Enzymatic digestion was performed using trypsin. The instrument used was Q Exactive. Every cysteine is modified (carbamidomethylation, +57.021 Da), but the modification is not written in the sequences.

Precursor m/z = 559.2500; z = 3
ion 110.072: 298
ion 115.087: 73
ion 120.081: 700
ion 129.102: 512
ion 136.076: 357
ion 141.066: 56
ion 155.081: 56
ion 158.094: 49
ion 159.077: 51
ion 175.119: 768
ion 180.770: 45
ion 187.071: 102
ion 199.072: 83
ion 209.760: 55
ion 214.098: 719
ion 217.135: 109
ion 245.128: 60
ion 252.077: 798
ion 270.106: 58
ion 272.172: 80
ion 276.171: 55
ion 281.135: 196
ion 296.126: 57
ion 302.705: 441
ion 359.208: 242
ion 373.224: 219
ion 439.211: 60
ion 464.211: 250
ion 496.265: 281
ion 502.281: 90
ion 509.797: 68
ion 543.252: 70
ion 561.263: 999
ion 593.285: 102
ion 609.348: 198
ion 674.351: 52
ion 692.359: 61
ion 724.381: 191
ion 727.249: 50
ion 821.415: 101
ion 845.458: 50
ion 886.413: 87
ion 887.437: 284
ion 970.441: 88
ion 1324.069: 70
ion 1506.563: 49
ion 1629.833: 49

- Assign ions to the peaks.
  175.119  y1 +R
464.211  y4 +SSD
561.263  y5 +P
281.135  y5++
674.351  y6 +L
821.415  y7 +F
187.071  b2 +AD
158.094  y1-NH3
543.252  y5-H2O
270.106  b3-H3PO4
159.077  a2
373.224  int(PFK)
120.081  Imm-F

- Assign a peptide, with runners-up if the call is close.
  ADT[+79.9663]DPFKFLPSSDR [99%]

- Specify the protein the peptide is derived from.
  COPII coat assembly protein sec16 (sec16, Q9HEC9), residues 205 to 218.